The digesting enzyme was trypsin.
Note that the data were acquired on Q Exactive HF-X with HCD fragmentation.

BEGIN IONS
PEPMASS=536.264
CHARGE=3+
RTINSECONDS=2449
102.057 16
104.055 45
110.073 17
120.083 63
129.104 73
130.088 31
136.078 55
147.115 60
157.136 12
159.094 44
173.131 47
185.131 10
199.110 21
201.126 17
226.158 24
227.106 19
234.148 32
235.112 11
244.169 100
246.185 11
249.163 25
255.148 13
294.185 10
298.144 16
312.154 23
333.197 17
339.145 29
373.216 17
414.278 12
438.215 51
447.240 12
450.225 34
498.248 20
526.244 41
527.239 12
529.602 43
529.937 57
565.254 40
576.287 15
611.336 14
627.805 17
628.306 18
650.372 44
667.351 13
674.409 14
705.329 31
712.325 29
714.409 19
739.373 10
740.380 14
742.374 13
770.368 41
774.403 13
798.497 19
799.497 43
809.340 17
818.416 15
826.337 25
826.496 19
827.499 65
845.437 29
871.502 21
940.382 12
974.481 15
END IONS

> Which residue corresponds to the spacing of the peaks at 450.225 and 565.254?
Difference 115.029, in line with aspartate (D) (residue mass 115.027).

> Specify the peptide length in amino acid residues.
A total of 14 residues.

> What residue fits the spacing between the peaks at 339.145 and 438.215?
It works out to 99.070, which fits valine (V) (residue mass 99.068).

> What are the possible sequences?
SNHVVIMNFDSESK
Probability: 0.99
Other candidates: -

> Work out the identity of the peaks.
147.115: y1+
234.148: y2+
450.225: y4+
565.254: y5+
712.325: y6+
339.145: b3+
438.215: b4+
650.372: b6+
129.104: y1-H2O+
130.088: y1-NH3+
809.340: y7-NH3+
940.382: y8-NH3+
527.239: y9-NH3++
576.287: y10-H2O++
102.057: E immonium
104.055: M immonium
110.073: H immonium
120.083: F immonium

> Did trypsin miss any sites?
It has none.

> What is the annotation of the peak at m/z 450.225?
Assignment for m/z 450.225: y4+, i.e. the last 4 residues (SESK), charge 1+.

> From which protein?
DUF1269 domain-containing protein (CKN69_02115, A0A2R8A2K2, Carnobacterium divergens), residues 2 to 15; the same sequence is also encoded elsewhere (other genes: 1).